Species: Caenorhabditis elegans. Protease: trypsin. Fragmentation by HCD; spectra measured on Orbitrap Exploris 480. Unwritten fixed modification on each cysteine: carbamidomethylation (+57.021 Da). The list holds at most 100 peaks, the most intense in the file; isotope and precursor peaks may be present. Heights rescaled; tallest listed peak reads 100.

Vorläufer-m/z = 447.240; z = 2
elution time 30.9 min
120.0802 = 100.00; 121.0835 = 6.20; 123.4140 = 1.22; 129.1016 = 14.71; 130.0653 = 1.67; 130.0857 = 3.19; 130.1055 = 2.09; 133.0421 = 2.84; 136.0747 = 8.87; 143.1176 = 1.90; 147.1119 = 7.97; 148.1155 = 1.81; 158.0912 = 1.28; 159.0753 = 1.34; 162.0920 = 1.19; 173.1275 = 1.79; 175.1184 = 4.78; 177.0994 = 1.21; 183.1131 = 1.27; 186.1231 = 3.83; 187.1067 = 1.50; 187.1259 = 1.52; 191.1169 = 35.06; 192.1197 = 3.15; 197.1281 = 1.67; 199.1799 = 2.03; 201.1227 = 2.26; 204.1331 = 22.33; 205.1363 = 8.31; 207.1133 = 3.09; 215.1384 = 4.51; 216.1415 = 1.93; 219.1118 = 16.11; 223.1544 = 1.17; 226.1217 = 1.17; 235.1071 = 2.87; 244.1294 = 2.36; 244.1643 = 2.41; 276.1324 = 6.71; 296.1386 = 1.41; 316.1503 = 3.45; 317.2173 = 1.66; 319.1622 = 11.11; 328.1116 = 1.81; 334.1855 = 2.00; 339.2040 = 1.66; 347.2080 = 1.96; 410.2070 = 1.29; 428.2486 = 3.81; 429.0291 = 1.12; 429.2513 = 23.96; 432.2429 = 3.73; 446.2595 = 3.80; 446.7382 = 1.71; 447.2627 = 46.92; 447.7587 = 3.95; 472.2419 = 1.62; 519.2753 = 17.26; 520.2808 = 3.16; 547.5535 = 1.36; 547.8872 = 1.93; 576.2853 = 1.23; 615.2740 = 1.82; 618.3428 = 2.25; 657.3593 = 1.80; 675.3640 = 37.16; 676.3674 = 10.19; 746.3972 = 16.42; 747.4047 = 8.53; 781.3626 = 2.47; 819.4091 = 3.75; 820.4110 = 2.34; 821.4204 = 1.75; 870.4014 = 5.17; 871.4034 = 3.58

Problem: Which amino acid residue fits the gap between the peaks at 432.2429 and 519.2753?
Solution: gap=87.0324; residue=serine (S); residue mass=87.0320

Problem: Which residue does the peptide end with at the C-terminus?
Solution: Lysine, i.e. K.

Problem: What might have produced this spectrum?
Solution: FAGVSLDGK
Confidence in the match: confident

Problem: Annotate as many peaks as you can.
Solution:
| m/z | ion |
|---|---|
| 147.1119 | y1 |
| 204.1331 | y2 |
| 319.1622 | y3 |
| 432.2429 | y4 |
| 519.2753 | y5 |
| 618.3428 | y6 |
| 675.3640 | y7 |
| 746.3972 | y8 |
| 219.1118 | b2 |
| 276.1324 | b3 |
| 129.1016 | y1-H2O |
| 130.0857 | y1-NH3 |
| 186.1231 | y2-H2O |
| 187.1067 | y2-NH3 |
| 657.3593 | y7-H2O |
| 191.1169 | a2 |
| 173.1275 | internal SL-CO |
| 183.1131 | internal SL-H2O |
| 201.1227 | internal SL |
| 244.1294 | internal GVS |
| 316.1503 | internal SLD |
| 120.0802 | imm(F) |
| 121.0835 | imm(F) 13C |
| 130.1055 | y1-H2O 13C |
| 148.1155 | y1 13C |
| 192.1197 | a2 13C |
| 205.1363 | y2 13C |
| 520.2808 | y5 13C |
| 676.3674 | y7 13C |
| 747.4047 | y8 13C |

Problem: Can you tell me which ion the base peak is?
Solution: m/z 120.0802 is assigned as imm(F), that is, the immonium ion of phenylalanine.